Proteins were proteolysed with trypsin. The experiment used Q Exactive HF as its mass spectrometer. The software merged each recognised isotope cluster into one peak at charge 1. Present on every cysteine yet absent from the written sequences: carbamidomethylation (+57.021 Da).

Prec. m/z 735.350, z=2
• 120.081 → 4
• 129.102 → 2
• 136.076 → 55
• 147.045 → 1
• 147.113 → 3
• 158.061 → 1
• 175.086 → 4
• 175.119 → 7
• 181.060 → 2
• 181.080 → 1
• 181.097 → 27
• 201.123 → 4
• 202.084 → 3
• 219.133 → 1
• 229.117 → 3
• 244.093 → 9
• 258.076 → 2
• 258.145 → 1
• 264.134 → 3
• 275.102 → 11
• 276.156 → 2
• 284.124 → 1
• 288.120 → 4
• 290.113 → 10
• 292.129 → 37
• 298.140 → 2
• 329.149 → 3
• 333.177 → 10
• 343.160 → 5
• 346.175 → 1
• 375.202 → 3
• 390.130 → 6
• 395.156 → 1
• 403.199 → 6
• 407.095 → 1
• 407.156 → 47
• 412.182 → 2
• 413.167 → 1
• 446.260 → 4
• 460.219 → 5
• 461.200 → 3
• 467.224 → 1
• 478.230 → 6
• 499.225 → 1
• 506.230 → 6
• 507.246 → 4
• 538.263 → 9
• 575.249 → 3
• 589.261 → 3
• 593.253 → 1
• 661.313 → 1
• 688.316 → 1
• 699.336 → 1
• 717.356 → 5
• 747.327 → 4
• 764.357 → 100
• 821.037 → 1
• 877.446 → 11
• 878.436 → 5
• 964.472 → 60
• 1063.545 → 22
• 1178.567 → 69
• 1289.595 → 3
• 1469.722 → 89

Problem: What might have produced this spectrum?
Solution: YQDVSIPEAYER (secure, 99%)

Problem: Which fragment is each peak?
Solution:
136.076	immonium Y
175.119	y1
201.123	internal-SI
244.093	internal-QD
264.134	a2
275.102	b2-NH3
292.129	b2
298.140	internal-PEA
343.160	internal-QDV
390.130	b3-NH3
407.156	b3
461.200	internal-PEAY
467.224	y3
538.263	y4
575.249	b5-H2O
593.253	b5
747.327	y6-NH3
764.357	y6
877.446	y7
964.472	y8
1063.545	y9
1178.567	y10
1289.595	y11-NH3

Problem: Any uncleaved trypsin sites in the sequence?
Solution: The peptide contains none.

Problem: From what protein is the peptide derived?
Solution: Glucose-6-phosphate 1-dehydrogenase 5, cytoplasmic (G6PD5, Q9LK23), residues 430 to 441; number of other genes with the same peptide: 2.

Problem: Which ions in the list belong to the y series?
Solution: y1, y3, y4, y6, y7, y8, y9 and y10.

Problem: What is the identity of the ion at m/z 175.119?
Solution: The annotation at m/z 175.119 is y1, which stands for the last residue (R), charge 1+.